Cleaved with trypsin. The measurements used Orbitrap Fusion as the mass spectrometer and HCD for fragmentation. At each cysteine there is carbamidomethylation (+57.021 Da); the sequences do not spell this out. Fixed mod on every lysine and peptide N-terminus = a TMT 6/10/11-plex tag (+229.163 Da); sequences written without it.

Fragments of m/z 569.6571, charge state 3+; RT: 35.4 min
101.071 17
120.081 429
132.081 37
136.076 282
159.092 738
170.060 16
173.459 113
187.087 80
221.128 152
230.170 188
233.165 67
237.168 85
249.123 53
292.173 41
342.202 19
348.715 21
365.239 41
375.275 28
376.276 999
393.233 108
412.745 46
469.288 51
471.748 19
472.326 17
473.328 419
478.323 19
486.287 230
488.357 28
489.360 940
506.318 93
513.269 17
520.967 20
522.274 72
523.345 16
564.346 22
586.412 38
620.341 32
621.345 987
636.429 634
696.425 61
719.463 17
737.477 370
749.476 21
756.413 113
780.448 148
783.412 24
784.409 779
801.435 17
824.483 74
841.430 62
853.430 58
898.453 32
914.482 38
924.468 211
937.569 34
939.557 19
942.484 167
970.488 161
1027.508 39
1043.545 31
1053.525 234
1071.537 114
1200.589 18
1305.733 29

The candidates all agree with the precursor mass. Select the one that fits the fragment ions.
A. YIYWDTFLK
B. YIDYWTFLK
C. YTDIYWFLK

YIDYWTFLK, labeled B.

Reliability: 0.99
Assignments:
- 120.081: imm F
- 136.076: imm Y
- 159.092: imm W
- 221.128: TF-CO internal
- 230.170: tag ion
- 249.123: TF internal
- 365.239: a1
- 376.276: y1
- 393.233: b1
- 478.323: a2
- 489.360: y2
- 506.318: b2
- 621.345: b3
- 636.429: y3
- 719.463: y4-H2O
- 737.477: y4
- 756.413: a4
- 784.409: b4
- 970.488: b5
- 1043.545: a6
- 1053.525: b6-H2O
- 1071.537: b6
- 1200.589: b7-H2O